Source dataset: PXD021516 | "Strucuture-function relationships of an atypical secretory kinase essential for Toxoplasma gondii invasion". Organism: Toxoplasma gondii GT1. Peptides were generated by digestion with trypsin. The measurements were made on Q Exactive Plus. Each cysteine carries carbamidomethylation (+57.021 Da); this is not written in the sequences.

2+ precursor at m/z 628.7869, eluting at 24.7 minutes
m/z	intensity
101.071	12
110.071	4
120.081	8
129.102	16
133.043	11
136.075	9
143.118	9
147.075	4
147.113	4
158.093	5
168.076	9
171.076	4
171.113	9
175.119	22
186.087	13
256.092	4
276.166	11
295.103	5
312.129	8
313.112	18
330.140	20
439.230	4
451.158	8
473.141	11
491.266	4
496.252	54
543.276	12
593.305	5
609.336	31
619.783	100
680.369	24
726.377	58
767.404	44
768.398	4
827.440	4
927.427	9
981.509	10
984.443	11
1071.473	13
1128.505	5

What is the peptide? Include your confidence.
QGSGCSALGYTR
Confidence: very strong
Other candidates: none

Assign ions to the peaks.
  175.12 y1 +R
  276.17 y2 +T
  439.23 y3 +Y
  496.25 y4 +G
  609.34 y5 +L
  680.37 y6 +A
  767.40 y7 +S
  927.43 y8 +C
  984.44 y9 +G
  1071.47 y10 +S
  1128.51 y11 +G
  186.09 b2 +QG
  330.14 b4 +SG
  168.08 b2-H2O
  256.09 b3-NH3
  312.13 b4-H2O
  313.11 b4-NH3
  473.14 b5-NH3
  101.07 a1
  158.09 a2
  619.78 precursor-H2O++
  143.12 LG-CO internal
  171.11 LG internal
  133.04 C(cam) immonium
  136.08 Y immonium

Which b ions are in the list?
b2 and b4.

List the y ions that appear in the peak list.
y1, y2, y3, y4, y5, y6, y7, y8, y9, y10 and y11.